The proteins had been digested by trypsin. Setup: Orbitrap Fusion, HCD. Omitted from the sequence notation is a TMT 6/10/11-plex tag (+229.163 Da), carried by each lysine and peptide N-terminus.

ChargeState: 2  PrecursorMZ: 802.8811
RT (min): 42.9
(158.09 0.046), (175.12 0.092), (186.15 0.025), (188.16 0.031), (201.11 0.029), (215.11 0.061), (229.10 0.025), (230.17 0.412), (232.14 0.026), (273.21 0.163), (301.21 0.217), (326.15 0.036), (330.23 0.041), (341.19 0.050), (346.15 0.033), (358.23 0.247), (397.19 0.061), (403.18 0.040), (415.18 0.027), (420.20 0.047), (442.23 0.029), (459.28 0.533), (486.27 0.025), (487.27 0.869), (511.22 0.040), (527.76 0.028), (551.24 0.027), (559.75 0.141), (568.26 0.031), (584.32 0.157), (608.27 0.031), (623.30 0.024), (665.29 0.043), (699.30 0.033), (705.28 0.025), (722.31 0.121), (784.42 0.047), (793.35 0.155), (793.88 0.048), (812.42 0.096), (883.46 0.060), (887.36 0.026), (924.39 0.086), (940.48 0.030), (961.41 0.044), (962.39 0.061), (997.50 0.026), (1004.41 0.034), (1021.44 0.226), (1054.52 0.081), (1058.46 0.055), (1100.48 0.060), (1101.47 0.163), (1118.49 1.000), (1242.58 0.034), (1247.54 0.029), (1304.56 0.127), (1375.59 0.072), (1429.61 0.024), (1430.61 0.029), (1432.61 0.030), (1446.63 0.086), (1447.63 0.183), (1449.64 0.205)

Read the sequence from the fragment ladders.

A precursor at m/z 802.8811 with charge 2+ means a neutral mass of 1603.748 Da.

y series (read from the C-terminus; start 19.018, water plus a proton):
y1 175.12: +156.10 = R
y2 232.14: +57.02 = G
y4 420.20: +188.06 = possibly G + M, or S + T (order not shown)
y5 551.24: +131.04 = M
y6 608.27: +57.03 = G
y7 665.29: +57.02 = G
y8 722.31: +57.02 = G
y9 793.35: +71.04 = A
y10 924.39: +131.04 = M
y11 1021.44: +97.05 = P
y12 1118.49: +97.05 = P
y13 1247.54: +129.05 = E
y14 1304.56: +57.02 = G
Between the last y ion and the whole peptide (MH+): 300.19 = A with the terminal +229.16

b-ion series, N-terminus onward, starting at 1.007 (a proton):
b1 301.21: +300.20 = A with the terminal +229.16
b2 358.23: +57.02 = G
b3 487.27: +129.04 = E
b4 584.32: +97.05 = P
b6 812.42: +228.10 = possibly D + L/I, or E + V, or M + P, or N + N (order not shown)
b7 883.46: +71.04 = A
b8 940.48: +57.02 = G
b9 997.50: +57.02 = G
b10 1054.52: +57.02 = G
b12 1242.58: +188.06 = possibly G + M, or S + T (order not shown)
Difference between MH+ less water and the last b ion: 344.16 = an open gap

From b 1242.58, y 420.20 and the neutral mass: 57.02 = G
From b 1242.58, y 232.14 and the neutral mass: 131.04 = M

Calculated mass 1603.747 Da; matched peptide AGEPPMAGGGMGMGR.

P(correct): 99%
Annotated peaks:
y1-NH3 158.09
y1 175.12
internal PM-CO 201.11
y2-NH3 215.11
internal PM 229.10
tag ion 230.17
y2 232.14
a1 273.21
b1 301.21
internal PPM 326.15
a2 330.23
y3-NH3 346.15
b2 358.23
internal PPMA 397.19
y4-NH3 403.18
y4 420.20
a3 459.28
b3 487.27
y11++ 511.22
y5 551.24
y12++ 559.75
b4 584.32
y6 608.27
y7 665.29
y8-NH3 705.28
y8 722.31
a6 784.42
y9 793.35
prec-H2O++ 793.88
b6 812.42
b7 883.46
y10 924.39
b8 940.48
b9 997.50
y11-NH3 1004.41
y11 1021.44
b10 1054.52
y12-NH3 1101.47
y12 1118.49
b12 1242.58
y13 1247.54
y14 1304.56